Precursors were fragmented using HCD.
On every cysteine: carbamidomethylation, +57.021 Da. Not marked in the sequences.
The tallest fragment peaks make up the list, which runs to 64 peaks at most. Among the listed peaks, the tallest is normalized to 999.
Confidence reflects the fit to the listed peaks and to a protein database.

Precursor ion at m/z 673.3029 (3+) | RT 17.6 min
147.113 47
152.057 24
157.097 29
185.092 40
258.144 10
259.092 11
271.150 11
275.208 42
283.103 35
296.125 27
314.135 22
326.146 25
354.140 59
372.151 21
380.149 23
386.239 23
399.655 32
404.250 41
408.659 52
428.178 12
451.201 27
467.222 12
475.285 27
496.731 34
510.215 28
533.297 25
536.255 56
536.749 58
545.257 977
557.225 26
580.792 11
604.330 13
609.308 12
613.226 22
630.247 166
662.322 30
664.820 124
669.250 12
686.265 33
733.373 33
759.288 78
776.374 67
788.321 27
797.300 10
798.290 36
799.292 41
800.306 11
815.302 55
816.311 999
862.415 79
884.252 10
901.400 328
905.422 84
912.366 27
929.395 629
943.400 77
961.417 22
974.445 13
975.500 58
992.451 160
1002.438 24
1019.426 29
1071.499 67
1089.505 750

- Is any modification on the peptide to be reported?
  No, none to report.

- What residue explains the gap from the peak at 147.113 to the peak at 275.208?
  The spacing of 128.095 matches lysine (K), whose residue mass is 128.095.

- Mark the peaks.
  147.113: y1, 275.208: y2, 404.250: y3, 533.297: y4, 776.374: y6, 905.422: y7, 992.451: y8, 496.731: y8 2+, 1089.505: y9, 545.257: y9 2+, 271.150: b2, 630.247: b5, 759.288: b6, 380.149: b6 2+, 816.311: b7, 408.659: b7 2+, 929.395: b8, 386.239: y3-H2O, 258.144: y4-H2O 2+, 974.445: y8-H2O, 1071.499: y9-H2O, 536.255: y9-H2O 2+, 613.226: b5-NH3, 799.292: b7-NH3, 399.655: b7-H2O 2+, 912.366: b8-NH3, 788.321: a7, 901.400: a8, 157.097: internal-PS-CO, 185.092: internal-PS, 259.092: internal-EE, 296.125: internal-PSE-H2O, 314.135: internal-PSE, 428.178: internal-PSEN, 686.265: internal-PSENEE

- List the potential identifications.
  NRDEDEGIPSENEEEKK (very high)

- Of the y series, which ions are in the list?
  y1, y2, y3, y4, y6, y7, y8 and y9.

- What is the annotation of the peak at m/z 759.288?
  The ion observed at m/z 759.288 is b6. It represents the first 6 residues (NRDEDE), charge 1+.

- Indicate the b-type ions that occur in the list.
  b2, b5, b6, b7 and b8.

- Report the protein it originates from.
  A-kinase anchor protein 13 (AKAP13, Q12802), residues 2336 to 2352.